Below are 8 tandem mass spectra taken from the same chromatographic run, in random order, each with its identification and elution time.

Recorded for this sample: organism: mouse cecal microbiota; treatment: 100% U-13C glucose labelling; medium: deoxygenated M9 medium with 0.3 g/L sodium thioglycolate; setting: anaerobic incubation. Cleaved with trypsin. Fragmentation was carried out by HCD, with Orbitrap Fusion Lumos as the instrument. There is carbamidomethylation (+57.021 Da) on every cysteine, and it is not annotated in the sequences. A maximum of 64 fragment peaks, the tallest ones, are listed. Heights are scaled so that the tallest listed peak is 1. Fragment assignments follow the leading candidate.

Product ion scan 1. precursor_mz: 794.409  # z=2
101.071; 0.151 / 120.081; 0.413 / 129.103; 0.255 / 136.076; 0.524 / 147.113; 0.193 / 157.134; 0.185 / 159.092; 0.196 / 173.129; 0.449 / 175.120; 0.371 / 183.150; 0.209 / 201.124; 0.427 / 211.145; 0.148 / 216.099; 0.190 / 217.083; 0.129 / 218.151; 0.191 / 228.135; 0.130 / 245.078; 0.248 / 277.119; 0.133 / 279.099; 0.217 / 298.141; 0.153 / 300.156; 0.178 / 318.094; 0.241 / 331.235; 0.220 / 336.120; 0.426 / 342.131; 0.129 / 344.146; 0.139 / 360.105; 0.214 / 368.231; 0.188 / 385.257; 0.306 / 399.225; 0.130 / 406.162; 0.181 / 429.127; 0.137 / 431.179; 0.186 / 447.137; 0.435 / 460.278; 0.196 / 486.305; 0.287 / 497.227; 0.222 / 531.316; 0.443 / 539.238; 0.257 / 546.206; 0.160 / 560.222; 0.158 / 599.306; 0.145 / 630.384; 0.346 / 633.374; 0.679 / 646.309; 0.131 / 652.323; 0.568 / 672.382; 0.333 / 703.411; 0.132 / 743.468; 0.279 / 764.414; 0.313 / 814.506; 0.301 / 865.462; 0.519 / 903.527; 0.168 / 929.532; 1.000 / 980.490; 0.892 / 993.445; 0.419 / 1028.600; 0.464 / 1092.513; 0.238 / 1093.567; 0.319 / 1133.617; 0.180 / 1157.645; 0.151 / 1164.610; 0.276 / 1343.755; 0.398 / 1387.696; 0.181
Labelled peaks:
129.10,y1-H2O
147.11,y1
173.13,a2
201.12,b2
218.15,y2
298.14,b3-H2O
300.16,int(DAL)
318.09,int(SDD)
331.24,y3
344.15,int(DEV)
360.11,int(DDE)
399.23,int(VDAL)
431.18,b4
447.14,int(SDDE)
460.28,y4
531.32,y5
560.22,b5
630.38,y6
743.47,y7
814.51,y8
929.53,y9
1028.60,y10
1157.65,y11
1387.70,y13
Candidates, best first:
1. ISDDEVDALVAELAK	0.99
tR = 76.4 min

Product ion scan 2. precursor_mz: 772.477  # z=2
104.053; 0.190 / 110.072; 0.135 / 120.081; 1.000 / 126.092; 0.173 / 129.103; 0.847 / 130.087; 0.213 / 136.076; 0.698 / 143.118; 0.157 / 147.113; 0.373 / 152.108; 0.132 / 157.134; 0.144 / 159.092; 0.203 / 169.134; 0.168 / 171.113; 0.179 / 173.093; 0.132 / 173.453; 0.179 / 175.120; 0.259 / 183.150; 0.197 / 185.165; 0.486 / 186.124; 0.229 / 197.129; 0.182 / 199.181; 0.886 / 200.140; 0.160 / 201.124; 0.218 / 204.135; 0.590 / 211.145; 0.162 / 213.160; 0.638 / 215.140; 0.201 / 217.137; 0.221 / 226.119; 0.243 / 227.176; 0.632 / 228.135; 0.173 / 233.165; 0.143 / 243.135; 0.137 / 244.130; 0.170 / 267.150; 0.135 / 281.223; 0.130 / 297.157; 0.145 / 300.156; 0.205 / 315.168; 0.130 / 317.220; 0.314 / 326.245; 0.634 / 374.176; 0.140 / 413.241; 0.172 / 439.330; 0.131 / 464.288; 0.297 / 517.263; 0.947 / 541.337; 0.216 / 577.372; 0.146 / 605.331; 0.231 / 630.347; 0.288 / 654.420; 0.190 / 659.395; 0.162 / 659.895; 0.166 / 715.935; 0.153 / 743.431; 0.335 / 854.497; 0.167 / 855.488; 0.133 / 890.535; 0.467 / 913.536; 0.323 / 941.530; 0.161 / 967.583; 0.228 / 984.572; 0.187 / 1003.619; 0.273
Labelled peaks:
120.08,Imm-F
129.10,y1-H2O
130.09,y1-NH3
147.11,y1
186.12,y2-H2O
199.18,a2
204.14,y2
227.18,b2
300.16,int(LAD)
315.17,int(ADK)
317.22,y3
413.24,b4
464.29,y4
541.34,b5
577.37,y5
654.42,b6
659.40,y12++
659.90,y12++ isotope
715.94,y13++
854.50,b8
890.54,y8
967.58,b9
1003.62,y9
Candidates, best first:
1. ILADKIAEIIFLGK	0.99
tR = 77.1 min

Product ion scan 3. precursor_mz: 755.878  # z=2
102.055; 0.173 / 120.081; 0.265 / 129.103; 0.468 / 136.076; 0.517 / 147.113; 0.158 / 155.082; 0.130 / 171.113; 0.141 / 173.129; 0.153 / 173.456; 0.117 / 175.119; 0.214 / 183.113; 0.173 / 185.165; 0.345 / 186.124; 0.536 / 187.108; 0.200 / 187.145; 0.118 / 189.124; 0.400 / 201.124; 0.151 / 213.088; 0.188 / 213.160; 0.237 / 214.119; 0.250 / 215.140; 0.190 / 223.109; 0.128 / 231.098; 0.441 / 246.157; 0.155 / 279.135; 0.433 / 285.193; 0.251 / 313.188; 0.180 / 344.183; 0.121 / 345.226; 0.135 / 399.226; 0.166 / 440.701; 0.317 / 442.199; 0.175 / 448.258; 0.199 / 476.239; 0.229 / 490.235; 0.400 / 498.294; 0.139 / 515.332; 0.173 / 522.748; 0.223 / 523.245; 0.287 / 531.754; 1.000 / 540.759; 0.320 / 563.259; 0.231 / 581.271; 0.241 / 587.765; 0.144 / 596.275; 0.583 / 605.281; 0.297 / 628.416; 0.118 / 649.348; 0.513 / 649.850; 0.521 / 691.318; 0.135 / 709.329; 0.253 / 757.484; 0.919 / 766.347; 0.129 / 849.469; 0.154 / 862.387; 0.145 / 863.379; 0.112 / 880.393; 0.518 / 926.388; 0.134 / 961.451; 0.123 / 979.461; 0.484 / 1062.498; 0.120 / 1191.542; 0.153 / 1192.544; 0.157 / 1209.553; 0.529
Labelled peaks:
102.06,a1
171.11,y2-H2O
189.12,y2
344.18,int(TEI)
440.70,b10++
490.24,b11++
531.75,b12-H2O++
540.76,b12++
563.26,b6-H2O
581.27,b6
596.28,b13-H2O++
605.28,b13++
691.32,b8-H2O
709.33,b8
766.35,b9
862.39,b10-H2O
880.39,b10
961.45,b11-H2O
979.46,b11
1062.50,b12-H2O
1191.54,b13-H2O
1192.54,b13-H2O isotope
1209.55,b13
Candidates, best first:
1. EGGHTVGAGNVTEIVA	0.99
tR = 34.0 min

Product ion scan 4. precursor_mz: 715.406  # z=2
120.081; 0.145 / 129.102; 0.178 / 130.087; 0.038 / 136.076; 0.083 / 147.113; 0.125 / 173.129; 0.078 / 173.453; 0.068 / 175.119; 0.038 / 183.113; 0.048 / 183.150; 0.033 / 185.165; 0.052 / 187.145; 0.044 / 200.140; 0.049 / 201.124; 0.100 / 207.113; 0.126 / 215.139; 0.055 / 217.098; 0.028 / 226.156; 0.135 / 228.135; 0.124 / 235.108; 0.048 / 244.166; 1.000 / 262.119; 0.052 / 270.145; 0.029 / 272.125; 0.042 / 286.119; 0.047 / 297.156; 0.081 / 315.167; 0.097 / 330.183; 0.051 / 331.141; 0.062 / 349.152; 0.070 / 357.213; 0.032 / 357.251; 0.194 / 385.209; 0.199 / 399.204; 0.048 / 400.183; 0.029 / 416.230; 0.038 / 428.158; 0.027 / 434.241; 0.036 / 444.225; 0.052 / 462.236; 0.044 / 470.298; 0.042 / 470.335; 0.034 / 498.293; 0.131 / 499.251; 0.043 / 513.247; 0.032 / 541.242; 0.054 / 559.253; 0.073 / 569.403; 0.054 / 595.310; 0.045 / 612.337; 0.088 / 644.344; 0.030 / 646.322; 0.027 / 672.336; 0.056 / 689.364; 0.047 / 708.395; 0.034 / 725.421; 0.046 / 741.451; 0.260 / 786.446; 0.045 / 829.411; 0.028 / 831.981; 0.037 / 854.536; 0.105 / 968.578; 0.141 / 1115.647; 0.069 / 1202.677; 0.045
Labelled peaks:
120.08,Imm-F
129.10,y1-H2O
130.09,y1-NH3
147.11,y1
173.13,int(LS-CO)
183.11,int(LS-H2O)
200.14,a3
201.12,int(LS)
207.11,int(SF-CO)
217.10,int(SF-H2O)
226.16,y2-H2O
228.14,b3
235.11,int(SF)
244.17,y2
262.12,int(FN)
272.13,int(GDV)
297.16,b4-H2O
315.17,b4
331.14,int(SFN-H2O)
349.15,int(SFN)
357.25,y3
385.21,int(LGDV)
400.18,int(NLGD)
434.24,a5
444.23,b5-H2O
462.24,b5
470.34,y4
559.25,b6-NH3
569.40,y5
672.34,b7-NH3
689.36,b7
741.45,y7
854.54,y8
968.58,y9
1115.65,y10
1202.68,y11
Candidates, best first:
1. GGLSFNLGDVIIPK	0.99
tR = 74.8 min

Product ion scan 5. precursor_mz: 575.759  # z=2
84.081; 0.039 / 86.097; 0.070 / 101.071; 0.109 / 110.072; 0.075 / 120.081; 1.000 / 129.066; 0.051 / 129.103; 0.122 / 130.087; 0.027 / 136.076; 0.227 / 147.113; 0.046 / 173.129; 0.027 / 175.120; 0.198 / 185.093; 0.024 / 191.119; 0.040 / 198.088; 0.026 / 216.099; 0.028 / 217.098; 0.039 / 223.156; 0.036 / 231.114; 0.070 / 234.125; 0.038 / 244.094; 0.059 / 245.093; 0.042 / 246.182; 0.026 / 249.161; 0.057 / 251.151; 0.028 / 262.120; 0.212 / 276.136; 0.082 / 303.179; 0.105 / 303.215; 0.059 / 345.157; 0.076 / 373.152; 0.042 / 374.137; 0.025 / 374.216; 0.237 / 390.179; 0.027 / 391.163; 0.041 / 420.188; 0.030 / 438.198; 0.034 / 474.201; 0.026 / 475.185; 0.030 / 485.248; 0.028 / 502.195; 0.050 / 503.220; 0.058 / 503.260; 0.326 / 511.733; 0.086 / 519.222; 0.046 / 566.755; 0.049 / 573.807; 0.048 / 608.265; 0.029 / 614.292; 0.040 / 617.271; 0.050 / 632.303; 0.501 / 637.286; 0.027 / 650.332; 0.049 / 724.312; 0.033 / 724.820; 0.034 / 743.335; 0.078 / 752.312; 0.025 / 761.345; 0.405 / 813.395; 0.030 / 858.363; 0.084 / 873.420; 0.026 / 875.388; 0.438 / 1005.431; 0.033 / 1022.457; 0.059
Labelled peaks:
101.07,a2
120.08,Imm-F
129.07,b2
175.12,y1
216.10,int(NE-CO)
234.13,int(FN-CO)
244.09,int(NE)
262.12,int(FN)
276.14,b3
303.18,y2
373.15,b4-NH3
374.22,y3
390.18,b4
391.16,int(FNE)
438.20,y7++
485.25,y4-H2O
502.20,b5-NH3
503.22,y8-NH3++
503.26,y4
511.73,y8++
519.22,b5
566.76,prec-H2O++
614.29,y5-H2O
632.30,y5
743.34,y6-H2O
761.35,y6
858.36,y7-NH3
875.39,y7
1005.43,y8-NH3
1022.46,y8
Candidates, best first:
1. GAFNEEEAQR	0.99
tR = 12.1 min

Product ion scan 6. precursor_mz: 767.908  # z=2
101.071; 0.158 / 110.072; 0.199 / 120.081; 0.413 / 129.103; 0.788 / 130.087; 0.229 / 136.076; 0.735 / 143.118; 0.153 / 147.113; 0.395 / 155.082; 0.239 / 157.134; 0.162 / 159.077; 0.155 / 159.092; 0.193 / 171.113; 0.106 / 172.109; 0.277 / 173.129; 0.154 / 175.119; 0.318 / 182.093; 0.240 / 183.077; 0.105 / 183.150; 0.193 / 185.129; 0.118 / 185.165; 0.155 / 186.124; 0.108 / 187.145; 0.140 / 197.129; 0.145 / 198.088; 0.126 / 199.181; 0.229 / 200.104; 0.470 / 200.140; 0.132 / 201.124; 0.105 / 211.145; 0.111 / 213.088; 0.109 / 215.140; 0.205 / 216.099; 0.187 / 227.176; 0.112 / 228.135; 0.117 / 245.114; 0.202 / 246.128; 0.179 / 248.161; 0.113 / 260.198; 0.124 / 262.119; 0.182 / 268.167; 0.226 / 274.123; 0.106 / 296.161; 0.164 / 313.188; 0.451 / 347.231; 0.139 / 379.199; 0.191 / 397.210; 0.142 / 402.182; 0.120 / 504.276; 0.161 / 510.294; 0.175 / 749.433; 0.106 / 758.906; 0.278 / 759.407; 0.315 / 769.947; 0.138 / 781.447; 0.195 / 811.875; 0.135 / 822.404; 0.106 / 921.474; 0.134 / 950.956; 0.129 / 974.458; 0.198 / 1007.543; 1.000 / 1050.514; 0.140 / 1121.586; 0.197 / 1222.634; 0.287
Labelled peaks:
101.07,a1
129.10,y1-H2O
130.09,y1-NH3
136.08,Imm-Y
147.11,y1
157.13,int(AI-CO)
159.08,int(GT)
172.11,a2
173.13,int(SI-CO)
182.09,b2-H2O
183.08,b2-NH3
185.13,int(AI)
187.15,int(IT-CO)
197.13,int(IT-H2O)
198.09,int(TN-H2O)
200.10,b2
201.12,int(SI)
215.14,int(IT)
216.10,int(TN)
260.20,y2
296.16,b3-NH3
313.19,b3
347.23,y3
397.21,b4-NH3
504.28,y9++
510.29,y4
758.91,prec-H2O++
759.41,prec-H2O++ isotope
781.45,y7
1007.54,y9
1121.59,y10
1222.63,y11
Candidates, best first:
1. QAITNPEGTIYSIK	0.99
tR = 41.5 min

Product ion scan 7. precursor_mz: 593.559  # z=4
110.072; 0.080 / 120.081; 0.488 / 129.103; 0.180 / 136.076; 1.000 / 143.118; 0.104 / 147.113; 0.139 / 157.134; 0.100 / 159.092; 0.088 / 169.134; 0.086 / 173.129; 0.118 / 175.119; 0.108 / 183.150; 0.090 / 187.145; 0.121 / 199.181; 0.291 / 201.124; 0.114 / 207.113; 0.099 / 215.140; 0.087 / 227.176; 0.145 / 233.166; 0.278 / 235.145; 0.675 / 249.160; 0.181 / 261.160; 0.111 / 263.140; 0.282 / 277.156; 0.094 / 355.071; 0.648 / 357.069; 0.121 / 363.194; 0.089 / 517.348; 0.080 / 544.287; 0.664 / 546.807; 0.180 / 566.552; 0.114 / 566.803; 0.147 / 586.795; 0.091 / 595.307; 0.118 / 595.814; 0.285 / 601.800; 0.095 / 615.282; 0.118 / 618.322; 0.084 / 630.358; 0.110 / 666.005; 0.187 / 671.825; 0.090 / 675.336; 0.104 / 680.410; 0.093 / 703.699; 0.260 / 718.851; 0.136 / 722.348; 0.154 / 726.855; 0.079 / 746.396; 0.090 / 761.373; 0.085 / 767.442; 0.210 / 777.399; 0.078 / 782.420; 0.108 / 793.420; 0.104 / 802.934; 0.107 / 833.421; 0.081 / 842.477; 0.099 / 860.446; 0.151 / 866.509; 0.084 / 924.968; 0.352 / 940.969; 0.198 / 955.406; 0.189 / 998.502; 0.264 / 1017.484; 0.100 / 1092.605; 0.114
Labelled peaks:
120.08,Imm-F
129.10,y1-H2O
136.08,Imm-Y
147.11,y1
187.15,int(TI-CO)
215.14,int(TI)
233.17,int(LF-CO)
235.15,a2
249.16,int(YL-CO)
261.16,int(LF)
263.14,b2
277.16,int(YL)
517.35,y4
546.81,y9++
666.01,y16+++
680.41,y5
703.70,y17+++
767.44,y6
802.93,y13++
860.45,y14++
866.51,y7
924.97,y15++
998.50,y16++
1092.61,y9
Candidates, best first:
1. VYLFEDCRPVPEVSYTIRK	0.99
tR = 51.1 min

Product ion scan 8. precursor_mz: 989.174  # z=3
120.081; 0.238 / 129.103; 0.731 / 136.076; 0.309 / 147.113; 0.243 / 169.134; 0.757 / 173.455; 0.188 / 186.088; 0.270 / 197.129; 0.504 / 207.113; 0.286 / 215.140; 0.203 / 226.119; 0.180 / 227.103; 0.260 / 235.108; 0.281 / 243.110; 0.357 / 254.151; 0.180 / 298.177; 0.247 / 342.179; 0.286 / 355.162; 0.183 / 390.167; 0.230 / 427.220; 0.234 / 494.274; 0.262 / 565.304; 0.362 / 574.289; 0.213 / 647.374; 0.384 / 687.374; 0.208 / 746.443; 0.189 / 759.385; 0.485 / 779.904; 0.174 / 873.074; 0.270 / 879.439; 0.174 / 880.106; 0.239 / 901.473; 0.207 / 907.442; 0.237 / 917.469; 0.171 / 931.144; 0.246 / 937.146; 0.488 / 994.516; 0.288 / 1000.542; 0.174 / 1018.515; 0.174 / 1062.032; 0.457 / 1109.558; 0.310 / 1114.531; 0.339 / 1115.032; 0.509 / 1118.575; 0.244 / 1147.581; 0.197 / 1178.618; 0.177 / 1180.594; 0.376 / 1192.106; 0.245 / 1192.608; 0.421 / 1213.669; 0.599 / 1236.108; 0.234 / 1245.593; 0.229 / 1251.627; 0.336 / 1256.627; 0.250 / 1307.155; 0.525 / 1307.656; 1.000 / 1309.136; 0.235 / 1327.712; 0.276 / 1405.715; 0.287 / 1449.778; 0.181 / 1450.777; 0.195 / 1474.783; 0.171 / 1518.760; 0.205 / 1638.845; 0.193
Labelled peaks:
120.08,Imm-F
129.10,a2
147.11,y1
186.09,int(GGA)
254.15,b3
298.18,int(PVT)
427.22,int(PVTE)
565.30,b6-H2O
574.29,int(PVTEF)
647.37,y7
687.37,int(PVTEFL)
746.44,y8
937.15,y27+++
1018.52,y20++
1062.03,y21++
1109.56,y11
1118.58,y22++
1180.59,y12
1192.11,y23++
1192.61,y23++ isotope
1251.63,y13
1256.63,y24++
1307.16,y25++
1307.66,y25++ isotope
Candidates, best first:
1. GVPVTEFLSAEELDKVAADTM(+15.99)VGGATLTK	0.99
tR = 75.1 min